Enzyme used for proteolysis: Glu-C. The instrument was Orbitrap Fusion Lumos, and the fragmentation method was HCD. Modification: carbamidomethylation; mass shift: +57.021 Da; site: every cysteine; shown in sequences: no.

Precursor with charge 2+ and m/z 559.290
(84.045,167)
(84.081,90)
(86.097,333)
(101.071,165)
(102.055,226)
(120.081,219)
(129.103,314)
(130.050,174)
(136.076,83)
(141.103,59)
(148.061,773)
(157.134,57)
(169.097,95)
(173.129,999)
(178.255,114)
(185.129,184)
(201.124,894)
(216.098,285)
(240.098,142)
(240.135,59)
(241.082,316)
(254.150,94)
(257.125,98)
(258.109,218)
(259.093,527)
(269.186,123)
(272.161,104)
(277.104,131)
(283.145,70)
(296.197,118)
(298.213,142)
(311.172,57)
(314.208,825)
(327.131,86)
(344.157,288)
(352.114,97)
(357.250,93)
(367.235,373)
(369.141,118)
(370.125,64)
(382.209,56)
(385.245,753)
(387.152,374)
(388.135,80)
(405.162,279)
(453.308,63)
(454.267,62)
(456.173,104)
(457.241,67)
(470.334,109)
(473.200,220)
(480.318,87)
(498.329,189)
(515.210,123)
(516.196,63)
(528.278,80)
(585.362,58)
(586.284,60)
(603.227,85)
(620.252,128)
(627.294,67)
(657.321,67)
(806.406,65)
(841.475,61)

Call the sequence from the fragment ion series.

Precursor m/z 559.290, charge 2+, neutral mass 1116.565 Da.

Here is the y series, read from the C-terminus and starting from water plus a proton (19.018):
y1 148.061: +129.043 = E
y2 277.104: +129.043 = E
y3 405.162: +128.058 = Q
y5 620.252: +215.090 = possibly N + T, or Q + S
Spacing between the final y ion and MH+: 497.32 = residues not identified by this step

b ions in order from the N-terminus, measured from a proton (1.007):
b2 201.124: +200.117 = possibly L/I + S, or T + V
b3 314.208: +113.084 = L/I
b4 385.245: +71.037 = A
b5 498.329: +113.084 = L/I
b6 585.362: +87.033 = S
b8 841.475: +256.113 = maybe Q + Q
From the last b ion to the whole peptide (MH+ - H2O): 258.09 = maybe E + E

The complement of y 405.162 lies 128.06 from b 585.362: Q

From these steps alone: [gap 200.117]LALSQQEE. Any L could be I.

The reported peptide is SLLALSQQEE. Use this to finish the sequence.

SL accounts for the 200.117 gap (calc. 200.116).
Peptide mass: 1116.566 Da (calculated).

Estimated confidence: very high
Matched peaks:
| m/z | ion |
|---|---|
| 173.129 | a2 |
| 201.124 | b2 |
| 314.208 | b3 |
| 148.061 | y1 |
| 385.245 | b4 |
| 259.093 | y2-H2O |
| 387.152 | y3-H2O |
| 367.235 | b4-H2O |
| 86.097 | imm(L/I) |
| 344.157 | int SQQ |
| 216.098 | int SQ |
| 405.162 | y3 |
| 102.055 | imm(E) |
| 473.200 | int SQQE |
| 258.109 | int QE |
| 498.329 | b5 |
| 185.129 | int LA |
| 130.050 | y1-H2O |
| 84.045 | imm(E-H2O) |
| 101.071 | imm(Q) |
| 298.213 | int LLA |
| 240.098 | int QE-H2O |
| 277.104 | y2 |
| 620.252 | y5 |
| 515.210 | y4-H2O |
| 296.197 | b3-H2O |
| 470.334 | a5 |
| 272.161 | int ALS |
| 257.125 | int QQ |
| 254.150 | int ALS-H2O |
| 357.250 | a4 |
| 480.318 | b5-H2O |
| 603.227 | y5-NH3 |
| 388.135 | y3-NH3 |
| 457.241 | int LSQQ |
| 516.196 | y4-NH3 |
| 841.475 | b8 |
| 585.362 | b6 |
| 157.134 | int LA-CO |